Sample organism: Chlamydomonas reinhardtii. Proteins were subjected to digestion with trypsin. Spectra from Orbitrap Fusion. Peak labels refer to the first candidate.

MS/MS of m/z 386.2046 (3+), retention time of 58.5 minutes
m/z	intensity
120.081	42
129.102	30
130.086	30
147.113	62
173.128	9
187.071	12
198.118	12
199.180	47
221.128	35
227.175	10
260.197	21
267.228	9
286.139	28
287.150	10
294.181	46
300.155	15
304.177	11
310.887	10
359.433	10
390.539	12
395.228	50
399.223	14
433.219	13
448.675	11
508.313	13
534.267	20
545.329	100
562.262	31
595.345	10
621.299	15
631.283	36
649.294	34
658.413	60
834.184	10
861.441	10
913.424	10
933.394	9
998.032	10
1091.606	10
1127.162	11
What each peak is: 147.113 = y1 | 395.228 = y3 | 294.181 = y2 | 120.081 = imm(F) | 631.283 = b5-H2O | 649.294 = b5 | 562.262 = b4 | 129.102 = y1-H2O | 130.086 = y1-NH3 | 534.267 = a4 | 621.299 = a5 | 508.313 = y4 | 433.219 = b3 | 198.118 = y3 2+ | 304.177 = b2 | 287.150 = b2-NH3 | 595.345 = y5
Likeliest peptide: FREESLTFK (prob. 0.99)
Modified residues: none
Chemical formula: C53H81N13O16
Precursor error: -0.4 ppm
Share of listed intensity explained: 50%
Cleavages seen: 7 of 8
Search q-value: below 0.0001
Protein: Uncharacterized protein (CHLRE_09g409350v5, A0A2K3DFI2)
Measured neutral mass: 1155.592 Da